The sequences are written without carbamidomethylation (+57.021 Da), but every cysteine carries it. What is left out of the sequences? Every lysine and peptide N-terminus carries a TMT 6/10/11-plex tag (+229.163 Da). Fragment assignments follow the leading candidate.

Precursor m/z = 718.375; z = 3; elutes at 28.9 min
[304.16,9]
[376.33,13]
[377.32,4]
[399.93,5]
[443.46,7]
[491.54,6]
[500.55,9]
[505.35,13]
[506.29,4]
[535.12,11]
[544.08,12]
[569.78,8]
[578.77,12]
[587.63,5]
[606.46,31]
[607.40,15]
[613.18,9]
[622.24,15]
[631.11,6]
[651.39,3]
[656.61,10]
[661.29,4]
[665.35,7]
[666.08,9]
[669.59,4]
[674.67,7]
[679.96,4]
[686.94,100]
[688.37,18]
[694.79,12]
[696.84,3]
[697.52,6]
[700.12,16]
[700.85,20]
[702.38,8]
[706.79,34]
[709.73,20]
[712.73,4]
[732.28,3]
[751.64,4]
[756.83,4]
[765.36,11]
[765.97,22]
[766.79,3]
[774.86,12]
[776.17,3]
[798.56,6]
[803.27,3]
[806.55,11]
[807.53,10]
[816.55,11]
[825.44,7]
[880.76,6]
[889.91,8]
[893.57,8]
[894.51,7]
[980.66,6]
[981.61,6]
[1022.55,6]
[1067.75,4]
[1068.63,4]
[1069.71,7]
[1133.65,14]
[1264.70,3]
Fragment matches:
- 376.33: y1 +K
- 505.35: y2 +E
- 606.46: y3 +T
- 806.55: y5 +SL
- 893.57: y6 +S
- 980.66: y7 +S
- 1067.75: y8 +S
- 613.18: y16 3+
- 661.29: b5
- 798.56: b6 +H
- 399.93: b6 2+
- 443.46: b7 2+ +S
- 500.55: b8 2+ +N
- 544.08: b9 2+ +S
- 587.63: b10 2+ +S
- 631.11: b11 2+ +S
- 774.86: b14 2+ +SSL
- 889.91: b16 2+ +TE
- 702.38: y4-NH3
- 1068.63: b9-H2O
- 765.36: b14-H2O 2+
- 578.77: b10-NH3 2+ or b10-H2O 2+
- 377.32: y1 13C
- 506.29: y2 13C
- 607.40: y3 13C
Best hit: SLGSSHSNSSSSSLTEK
Posterior probability: 99%
Formula: C82[13C]8H151N23[15N]2O35; Explained intensity: 34%; Bond coverage: 12 of 16; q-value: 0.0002; Protein: Protein FAM76B (FAM76B, Q5HYJ3); Protein positions: 148-164; Organism: Homo sapiens

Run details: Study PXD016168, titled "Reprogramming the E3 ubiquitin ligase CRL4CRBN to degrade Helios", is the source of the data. Sampled organism(s): Homo sapiens. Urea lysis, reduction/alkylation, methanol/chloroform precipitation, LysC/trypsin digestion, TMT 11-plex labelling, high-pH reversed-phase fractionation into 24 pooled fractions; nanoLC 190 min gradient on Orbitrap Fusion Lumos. The peptides result from digestion with trypsin. The measurements used Orbitrap Fusion Lumos as the mass spectrometer and CID for fragmentation. The fragment scans are low resolution (about ±0.5 m/z).